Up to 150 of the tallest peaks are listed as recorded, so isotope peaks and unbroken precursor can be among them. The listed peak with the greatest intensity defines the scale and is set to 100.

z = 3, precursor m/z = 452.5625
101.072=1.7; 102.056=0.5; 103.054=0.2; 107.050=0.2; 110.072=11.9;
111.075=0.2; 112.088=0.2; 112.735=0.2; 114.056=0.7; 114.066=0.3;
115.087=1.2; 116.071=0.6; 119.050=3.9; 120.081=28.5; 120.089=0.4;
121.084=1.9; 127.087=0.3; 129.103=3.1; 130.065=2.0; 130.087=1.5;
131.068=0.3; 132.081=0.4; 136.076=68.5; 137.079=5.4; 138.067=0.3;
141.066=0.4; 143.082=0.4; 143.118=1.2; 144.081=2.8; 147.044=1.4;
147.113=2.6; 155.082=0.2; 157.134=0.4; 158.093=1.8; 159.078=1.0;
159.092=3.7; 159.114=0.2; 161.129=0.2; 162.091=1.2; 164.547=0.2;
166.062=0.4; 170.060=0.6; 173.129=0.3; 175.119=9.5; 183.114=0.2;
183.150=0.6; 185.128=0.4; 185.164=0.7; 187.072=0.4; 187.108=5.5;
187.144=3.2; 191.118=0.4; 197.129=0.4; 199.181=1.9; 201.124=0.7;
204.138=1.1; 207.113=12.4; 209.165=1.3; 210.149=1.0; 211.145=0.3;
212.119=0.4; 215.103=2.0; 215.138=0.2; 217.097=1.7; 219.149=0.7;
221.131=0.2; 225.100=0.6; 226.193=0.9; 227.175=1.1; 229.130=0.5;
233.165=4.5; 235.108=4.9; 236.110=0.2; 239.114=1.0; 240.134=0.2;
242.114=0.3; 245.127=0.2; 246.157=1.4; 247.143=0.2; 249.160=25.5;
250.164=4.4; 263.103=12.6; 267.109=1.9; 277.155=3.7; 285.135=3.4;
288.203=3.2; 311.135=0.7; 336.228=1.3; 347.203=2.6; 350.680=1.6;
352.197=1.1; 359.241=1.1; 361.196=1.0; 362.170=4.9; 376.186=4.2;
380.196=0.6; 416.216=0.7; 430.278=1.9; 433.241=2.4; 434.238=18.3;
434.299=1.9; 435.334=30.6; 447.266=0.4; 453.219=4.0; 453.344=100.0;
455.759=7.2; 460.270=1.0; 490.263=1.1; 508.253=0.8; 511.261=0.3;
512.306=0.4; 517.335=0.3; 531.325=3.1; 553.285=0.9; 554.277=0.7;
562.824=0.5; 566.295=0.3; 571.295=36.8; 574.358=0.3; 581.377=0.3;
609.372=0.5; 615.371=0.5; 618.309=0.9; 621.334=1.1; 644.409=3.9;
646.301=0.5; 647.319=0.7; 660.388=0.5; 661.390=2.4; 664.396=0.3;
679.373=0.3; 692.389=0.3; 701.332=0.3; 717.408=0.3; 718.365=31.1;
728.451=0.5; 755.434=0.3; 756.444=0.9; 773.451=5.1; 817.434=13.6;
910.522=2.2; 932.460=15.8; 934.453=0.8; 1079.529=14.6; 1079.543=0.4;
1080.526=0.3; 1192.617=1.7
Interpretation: YLFDVFHSTAR, secure, 99%
Elemental formula: C64H90N16O17; Calculated monoisotopic mass: 1354.6670 Da; Share of listed intensity explained: 56%; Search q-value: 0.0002; Protein's organism: Trypanosoma brucei
Fragment assignments: 110.072 [imm(H)], 111.075 [imm(H) iso1], 112.088 [imm(R-NH3)], 120.081 [imm(F)], 121.084 [imm(F) iso1], 136.076 [imm(Y)], 137.079 [imm(Y) iso1], 158.093 [y1-NH3], 175.119 [y1], 187.108 [internal DV-CO], 215.103 [internal DV], 219.149 [internal VF-CO], 225.100 [internal HS], 229.130 [y2-NH3], 235.108 [internal FD-CO], 236.110 [internal FD-CO iso1], 246.157 [y2], 247.143 [internal VF], 249.160 [a2], 250.164 [a2 iso1], 263.103 [internal FD], 277.155 [b2], 285.135 [internal FH], 347.203 [y3], 350.680 [y6-H2O 2+], 362.170 [internal FDV], 376.186 [internal LFD], 434.238 [y4], 553.285 [y5-H2O], 571.295 [y5], 701.332 [y6-NH3], 718.365 [y6], 817.434 [y7], 932.460 [y8], 1079.529 [y9], 1080.526 [y9 iso1], 1192.617 [y10]

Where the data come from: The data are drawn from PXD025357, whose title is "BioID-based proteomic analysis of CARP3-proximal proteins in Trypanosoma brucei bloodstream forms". The sample under study is from Trypanosoma brucei. Sample conditions: material: cells; time: bloodstream form. The digesting enzyme was trypsin. The instrument used was Q Exactive. Processing: isotope clusters collapsed and converted to charge 1; other peaks left as measured.